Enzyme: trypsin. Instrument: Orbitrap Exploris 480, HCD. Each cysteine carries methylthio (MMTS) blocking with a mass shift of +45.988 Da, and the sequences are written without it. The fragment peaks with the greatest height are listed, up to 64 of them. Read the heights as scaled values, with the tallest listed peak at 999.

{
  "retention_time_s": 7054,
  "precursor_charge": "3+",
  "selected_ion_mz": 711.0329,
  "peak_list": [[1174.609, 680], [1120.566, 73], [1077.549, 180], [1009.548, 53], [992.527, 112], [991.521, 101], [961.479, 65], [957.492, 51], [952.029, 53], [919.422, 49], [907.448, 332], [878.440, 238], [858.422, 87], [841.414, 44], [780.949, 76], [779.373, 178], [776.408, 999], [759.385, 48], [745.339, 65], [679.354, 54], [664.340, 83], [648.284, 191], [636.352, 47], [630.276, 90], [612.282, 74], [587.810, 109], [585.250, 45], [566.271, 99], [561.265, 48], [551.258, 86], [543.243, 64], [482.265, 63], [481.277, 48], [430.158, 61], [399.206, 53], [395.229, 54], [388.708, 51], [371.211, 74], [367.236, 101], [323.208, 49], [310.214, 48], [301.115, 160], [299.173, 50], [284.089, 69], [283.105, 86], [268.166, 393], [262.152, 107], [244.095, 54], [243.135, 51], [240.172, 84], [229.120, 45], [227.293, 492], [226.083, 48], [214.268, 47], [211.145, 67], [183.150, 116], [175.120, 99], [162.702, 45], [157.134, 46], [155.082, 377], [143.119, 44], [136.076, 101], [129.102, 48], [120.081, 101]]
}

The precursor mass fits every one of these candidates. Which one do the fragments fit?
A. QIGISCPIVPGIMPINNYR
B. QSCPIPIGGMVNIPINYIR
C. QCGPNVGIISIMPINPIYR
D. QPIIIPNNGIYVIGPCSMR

The answer is A, QIGISCPIVPGIMPINNYR.

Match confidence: 0.99
Matched peaks: {"y1+": 175.120, "y4+": 566.271, "y5+": 679.354, "y6+": 776.408, "y6++": 388.708, "y7+": 907.448, "y9+": 1077.549, "y10+": 1174.609, "y10++": 587.810, "b3+": 299.173, "b6+": 648.284, "b7+": 745.339, "b8+": 858.422, "b9+": 957.492, "y6-NH3+": 759.385, "b4-NH3+": 395.229, "b5-H2O+": 481.277, "b5-NH3+": 482.265, "b6-H2O+": 630.276, "internal PG": 155.082, "internal PI-CO": 183.150, "internal PI": 211.145, "internal PGI": 268.166, "internal PIV": 310.214, "internal IVPG": 367.236, "internal PGIM": 399.206, "imm. Y": 136.076}